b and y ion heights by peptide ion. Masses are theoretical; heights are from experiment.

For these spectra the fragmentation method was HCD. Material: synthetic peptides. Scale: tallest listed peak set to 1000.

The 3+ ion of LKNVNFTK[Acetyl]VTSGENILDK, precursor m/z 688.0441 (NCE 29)
147.113:140 [y1],
242.186:200 [b2],
262.140:130 [y2],
356.229:40 [b3],
375.224:170 [y3],
455.298:40 [b4],
488.751:60 [y9 2+],
494.285:170 [b8 2+],
569.341:50 [b5],
594.343:40 [b10 2+],
602.351:110 [y5],
623.338:40 [y11 2+],
716.409:70 [b6],
731.393:110 [y6],
747.396:50 [y13 2+],
788.415:560 [y7],
817.457:130 [b7],
875.447:710 [y8],
910.973:60 [y16 2+],
976.495:1000 [y9],
987.562:300 [b8],
1075.563:320 [y10],
1086.631:150 [b9]

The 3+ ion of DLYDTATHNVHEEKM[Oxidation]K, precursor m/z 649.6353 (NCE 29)
147.113:50 [y1],
229.118:380 [b2],
294.148:90 [y2],
392.182:60 [b3],
409.197:30 [y6 2+],
422.243:50 [y3],
507.209:30 [b4],
515.753:20 [y8 2+],
516.225:10 [b9 2+],
551.286:50 [y4],
584.282:80 [y9 2+],
634.289:20 [b11 2+],
634.806:170 [y10 2+],
670.325:200 [y11 2+],
680.328:80 [y5],
720.849:420 [y12 2+],
763.331:20 [b13 2+],
778.362:760 [y13 2+],
817.387:110 [y6],
827.379:40 [b14 2+],
859.894:1000 [y14 2+],
916.456:40 [y7],
1030.499:50 [y8],
1167.557:40 [y9]

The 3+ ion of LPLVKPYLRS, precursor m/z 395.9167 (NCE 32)
211.144:390 [b2],
262.151:10 [y2],
318.179:120 [y5 2+],
375.235:80 [y3],
382.227:210 [y6 2+],
431.761:40 [y7 2+],
488.303:170 [y8 2+],
536.829:160 [y9 2+],
538.298:100 [y4],
635.351:1000 [y5],
763.446:260 [y6],
862.515:190 [y7],
975.599:50 [y8]

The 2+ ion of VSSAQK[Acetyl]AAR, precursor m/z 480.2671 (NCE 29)
175.119:140 [y1],
187.108:340 [b2],
246.156:110 [y2],
308.182:130 [y5 2+],
317.193:230 [y3],
343.701:90 [y6 2+],
387.217:180 [y7 2+],
430.733:100 [y8 2+],
487.299:460 [y4],
615.357:590 [y5],
686.394:340 [y6],
773.426:1000 [y7],
860.458:630 [y8]

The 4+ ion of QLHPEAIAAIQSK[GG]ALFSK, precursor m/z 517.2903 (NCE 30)
147.113:180 [y1],
234.145:410 [y2],
242.150:130 [b2],
303.156:60 [b5 2+],
338.674:90 [b6 2+],
379.209:290 [b3],
381.213:570 [y3],
395.216:60 [b7 2+],
404.240:50 [y6 2+],
430.735:250 [b8 2+],
447.756:210 [y7 2+],
466.253:170 [b9 2+],
494.297:340 [y4],
511.785:180 [y8 2+],
522.795:30 [b10 2+],
563.317:120 [y15 3+],
565.334:610 [y5],
568.327:290 [y9 2+],
603.846:160 [y10 2+],
605.304:40 [b5],
639.364:360 [y11 2+],
676.341:440 [b6],
695.906:40 [y12 2+],
789.425:210 [b7],
807.472:230 [y6],
860.462:300 [b8],
894.504:1000 [y7],
931.500:370 [b9],
1022.563:370 [y8],
1044.584:60 [b10],
1135.647:70 [y9],
1206.684:30 [y10]